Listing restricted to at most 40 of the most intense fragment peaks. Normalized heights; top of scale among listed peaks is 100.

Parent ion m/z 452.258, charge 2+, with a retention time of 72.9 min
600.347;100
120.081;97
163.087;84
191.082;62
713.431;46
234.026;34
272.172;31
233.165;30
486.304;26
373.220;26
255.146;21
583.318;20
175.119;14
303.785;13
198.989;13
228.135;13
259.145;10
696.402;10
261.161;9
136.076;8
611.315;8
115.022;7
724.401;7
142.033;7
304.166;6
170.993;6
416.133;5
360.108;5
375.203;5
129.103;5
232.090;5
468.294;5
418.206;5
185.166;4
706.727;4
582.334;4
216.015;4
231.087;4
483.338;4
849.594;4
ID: [+43.0058]-FLNLTPR (probable, 90%)
Chemical formula: C41H66N12O11
Calculated monoisotopic mass: 902.4974 Da
Backbone bonds with an ion: 6 of 6
Protein match: CSC1-like protein ERD4 (LOC116293718, A0A6P8HWT3)
Residues: 526-532
Order not shown by the fragments: none
Ion assignments: 175.119 = y1 +R | 272.172 = y2 +P | 373.220 = y3 +T | 486.304 = y4 +L | 600.347 = y5 +N | 713.431 = y6 +L | 191.082 = b1 +[+43.0058]-F | 304.166 = b2 +L | 418.206 = b3 +N | 255.146 = y2-NH3 | 468.294 = y4-H2O | 582.334 = y5-H2O | 583.318 = y5-NH3 | 696.402 = y6-NH3 | 163.087 = a1 | 228.135 = internal LN | 120.081 = imm F

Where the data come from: Sample: Actinia fragacea. The proteins were cleaved with trypsin. Acquisition details: instrument Q Exactive HF, fragmentation HCD.